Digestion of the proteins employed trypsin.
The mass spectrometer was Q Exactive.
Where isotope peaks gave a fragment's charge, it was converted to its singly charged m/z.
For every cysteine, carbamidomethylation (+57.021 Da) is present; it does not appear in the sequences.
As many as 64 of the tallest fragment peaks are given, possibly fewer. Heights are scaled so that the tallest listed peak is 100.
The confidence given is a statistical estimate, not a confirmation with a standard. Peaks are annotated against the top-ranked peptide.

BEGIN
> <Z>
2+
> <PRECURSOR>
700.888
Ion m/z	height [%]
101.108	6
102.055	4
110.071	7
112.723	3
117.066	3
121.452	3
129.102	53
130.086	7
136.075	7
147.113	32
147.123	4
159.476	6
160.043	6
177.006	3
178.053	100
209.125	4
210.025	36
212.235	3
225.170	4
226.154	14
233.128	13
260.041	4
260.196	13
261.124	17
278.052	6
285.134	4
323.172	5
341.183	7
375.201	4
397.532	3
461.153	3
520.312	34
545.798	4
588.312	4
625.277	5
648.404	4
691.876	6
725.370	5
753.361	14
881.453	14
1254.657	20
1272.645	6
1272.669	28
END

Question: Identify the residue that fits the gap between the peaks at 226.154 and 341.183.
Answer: The gap equals 115.029 and corresponds to aspartate (D), which has a residue mass of 115.027.

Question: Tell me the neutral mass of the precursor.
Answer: Evaluating 2 × (m/z − 1.00728) gives 1399.761 Da.

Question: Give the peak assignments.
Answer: 147.113 -> y1 | 260.196 -> y2 | 520.312 -> y4 | 648.404 -> y5 | 588.312 -> y9^2 | 1272.669 -> y10 | 226.154 -> b2 | 341.183 -> b3 | 753.361 -> b6 | 881.453 -> b7 | 1254.657 -> b10 | 129.102 -> y1-H2O | 130.086 -> y1-NH3 | 209.125 -> b2-NH3 | 323.172 -> b3-H2O | 101.108 -> a1 | 725.370 -> a6 | 691.876 -> precursor-H2O^2 | 233.128 -> int PY-CO | 261.124 -> int PY | 285.134 -> int HF | 110.071 -> immonium H | 136.075 -> immonium Y

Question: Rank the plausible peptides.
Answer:
#1 KPDQHFKPYLK [0.99]

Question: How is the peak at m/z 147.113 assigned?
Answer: m/z 147.113 is y1: the last residue (K), charge 1+.